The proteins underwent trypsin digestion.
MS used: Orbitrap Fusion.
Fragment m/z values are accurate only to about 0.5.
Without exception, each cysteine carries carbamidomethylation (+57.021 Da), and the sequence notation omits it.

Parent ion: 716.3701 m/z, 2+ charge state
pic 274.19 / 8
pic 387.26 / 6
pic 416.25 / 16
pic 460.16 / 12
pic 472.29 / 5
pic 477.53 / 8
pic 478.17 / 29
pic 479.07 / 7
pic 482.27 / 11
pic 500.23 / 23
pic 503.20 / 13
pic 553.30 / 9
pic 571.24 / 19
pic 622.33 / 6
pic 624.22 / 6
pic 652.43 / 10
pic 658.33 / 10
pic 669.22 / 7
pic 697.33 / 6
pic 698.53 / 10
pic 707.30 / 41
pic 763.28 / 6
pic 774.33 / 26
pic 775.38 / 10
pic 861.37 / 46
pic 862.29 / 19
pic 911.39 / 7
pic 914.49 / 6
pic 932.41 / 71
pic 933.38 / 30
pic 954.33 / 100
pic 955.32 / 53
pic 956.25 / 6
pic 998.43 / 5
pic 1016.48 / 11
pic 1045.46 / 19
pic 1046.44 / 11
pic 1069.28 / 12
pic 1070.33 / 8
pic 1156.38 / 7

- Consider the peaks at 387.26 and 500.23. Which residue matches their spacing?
  The interval measures 112.97 and matches leucine or isoleucine (L/I), residue mass 113.08.

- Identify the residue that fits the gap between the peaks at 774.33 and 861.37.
  Peak-to-peak difference 87.04; matches serine (S), residue mass 87.03.

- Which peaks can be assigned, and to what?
  416.25 -> y4, 503.20 -> y5 +S, 774.33 -> y8 +GTI, 861.37 -> y9 +S, 932.41 -> y10 +A, 1045.46 -> y11 +L, 274.19 -> b3 +TGD, 387.26 -> b4 +L, 500.23 -> b5 +L, 571.24 -> b6 +A, 658.33 -> b7 +S, 1016.48 -> b11, 914.49 -> y10-H2O, 482.27 -> b5-H2O, 553.30 -> b6-H2O, 697.33 -> b8-H2O, 911.39 -> b10-H2O, 998.43 -> b11-H2O, 472.29 -> a5, 707.30 -> parent-H2O++, 775.38 -> y8 isotope, 862.29 -> y9 isotope, 933.38 -> y10 isotope, 1046.44 -> y11 isotope

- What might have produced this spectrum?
  TGDLLASGTISGPDK
Confidence in the match: very high, 99%

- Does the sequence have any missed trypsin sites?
  None were missed.